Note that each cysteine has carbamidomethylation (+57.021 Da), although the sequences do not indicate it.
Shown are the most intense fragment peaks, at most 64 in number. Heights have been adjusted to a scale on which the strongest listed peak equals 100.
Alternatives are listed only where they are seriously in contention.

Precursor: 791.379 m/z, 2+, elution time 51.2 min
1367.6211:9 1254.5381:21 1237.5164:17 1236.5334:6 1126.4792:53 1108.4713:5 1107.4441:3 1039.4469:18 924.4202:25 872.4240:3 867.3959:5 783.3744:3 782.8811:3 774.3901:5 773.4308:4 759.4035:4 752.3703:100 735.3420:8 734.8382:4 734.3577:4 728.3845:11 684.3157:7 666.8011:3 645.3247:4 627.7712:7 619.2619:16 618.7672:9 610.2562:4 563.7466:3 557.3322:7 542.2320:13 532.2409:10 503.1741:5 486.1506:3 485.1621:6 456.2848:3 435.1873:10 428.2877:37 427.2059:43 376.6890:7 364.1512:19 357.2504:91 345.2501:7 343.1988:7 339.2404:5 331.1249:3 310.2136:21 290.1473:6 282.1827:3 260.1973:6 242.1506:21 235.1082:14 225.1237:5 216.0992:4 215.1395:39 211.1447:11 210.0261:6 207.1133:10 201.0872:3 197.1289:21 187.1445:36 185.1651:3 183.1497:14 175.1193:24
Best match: ITIQSDGDPIDHDR (very high)
Modifications: none
Chemical formula: C65H104N20O26
Monoisotopic mass: 1580.7431 Da
Measured neutral mass: 1580.743 Da
Identified fragments: 752.3703: y6; 1126.4792: y10; 427.2059: y3; 215.1395: b2; 428.2877: a4; 187.1445: a2; 924.4202: y8; 175.1193: y1; 197.1289: b2-H2O; 1254.5381: y11; 310.2136: b3-H2O; 242.1506: internal-IQ; 1039.4469: y9; 1237.5164: y11-NH3; 619.2619: y11-NH3^2+; 183.1497: internal-PI-CO; 542.2320: y4; 211.1447: internal-PI; 618.7672: y11-H2O^2+; 1367.6211: y12; 735.3420: y6-NH3; 684.3157: y12^2+; 343.1988: internal-TIQ; 627.7712: y11^2+; 1236.5334: y11-H2O; 290.1473: y2; 1108.4713: y10-H2O; 867.3959: y7; 734.8382: y13^2+; 734.3577: y6-H2O; 216.0992: internal-QS; 331.1249: internal-QSD; 456.2848: b4; 563.7466: y10^2+

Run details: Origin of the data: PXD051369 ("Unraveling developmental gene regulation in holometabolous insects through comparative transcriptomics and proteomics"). This one is from Bombyx mori. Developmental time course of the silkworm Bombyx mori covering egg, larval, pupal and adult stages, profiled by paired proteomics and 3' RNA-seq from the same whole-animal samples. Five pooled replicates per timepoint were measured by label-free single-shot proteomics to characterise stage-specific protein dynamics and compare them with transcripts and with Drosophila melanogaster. Sample details: material: whole animal; time: pupa, day 3 post-pupation; stage: pupa. The sample was digested using trypsin. Precursors were fragmented using HCD; instrument: Orbitrap Exploris 480.